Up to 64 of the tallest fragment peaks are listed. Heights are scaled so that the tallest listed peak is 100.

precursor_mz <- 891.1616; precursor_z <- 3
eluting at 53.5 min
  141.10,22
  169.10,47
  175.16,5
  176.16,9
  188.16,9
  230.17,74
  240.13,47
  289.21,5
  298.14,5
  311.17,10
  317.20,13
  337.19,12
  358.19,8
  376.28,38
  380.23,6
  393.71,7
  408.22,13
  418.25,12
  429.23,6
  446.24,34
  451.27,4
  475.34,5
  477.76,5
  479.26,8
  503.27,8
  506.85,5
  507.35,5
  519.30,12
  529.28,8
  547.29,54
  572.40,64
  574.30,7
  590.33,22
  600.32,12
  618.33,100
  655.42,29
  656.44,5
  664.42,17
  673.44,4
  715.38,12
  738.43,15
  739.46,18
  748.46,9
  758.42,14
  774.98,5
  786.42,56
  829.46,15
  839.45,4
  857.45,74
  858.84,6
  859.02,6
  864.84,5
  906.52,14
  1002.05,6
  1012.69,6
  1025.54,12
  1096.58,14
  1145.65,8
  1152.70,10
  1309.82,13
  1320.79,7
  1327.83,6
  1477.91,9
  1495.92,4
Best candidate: [TMT6plex]-SETAPAAPAAPAPAEK[TMT6plex]T[Phospho]PVK[TMT6plex]
Confidence: 99%
Mods: a TMT 6/10/11-plex tag on the N-terminus, a TMT 6/10/11-plex tag on K16, phosphorylation on T17 and a TMT 6/10/11-plex tag on K20; Molecular formula: C108[13C]12H199N25[15N]3O37P; Monoisotopic mass: 2670.4602 Da; Error: +1.0 ppm; Explained intensity: 83%; Protein match: Histone H1.4 (H1-4, P10412); Organism: Homo sapiens
Peak annotations:
y1 376.28
y2 475.34
y3 572.40
b1 317.20
b2 446.24
b3 547.29
b4 618.33
b5 715.38
b6 786.42
b7 857.45
b9 1025.54
b10 1096.58
y5-H3PO4 1012.69
y5-H3PO4^2+ 506.85
y8-H3PO4 1309.82
y8-H3PO4^2+ 655.42
y10-H3PO4 1477.91
y10-H3PO4^2+ 739.46
y11-H3PO4^2+ 774.98
y13-H3PO4^2+ 859.02
b3-H2O 529.28
b4-H2O 600.32
b7-H2O 839.45
a1 289.21
a2 418.25
a3 519.30
a4 590.33
a6 758.42
a7 829.46
int. AP-CO 141.10
int. AP 169.10
int. APA 240.13
int. PAE 298.14
int. APAA 311.17
int. PAAP 337.19
int. PAAPA 408.22
int. PAAPAA 479.26
cleaved tag 230.17
y5-H3PO4^2+ isotope 507.35

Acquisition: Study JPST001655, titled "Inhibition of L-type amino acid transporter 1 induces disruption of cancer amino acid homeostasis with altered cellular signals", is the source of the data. The material is from Homo sapiens. The sample was digested using trypsin. Acquisition was done on Q Exactive.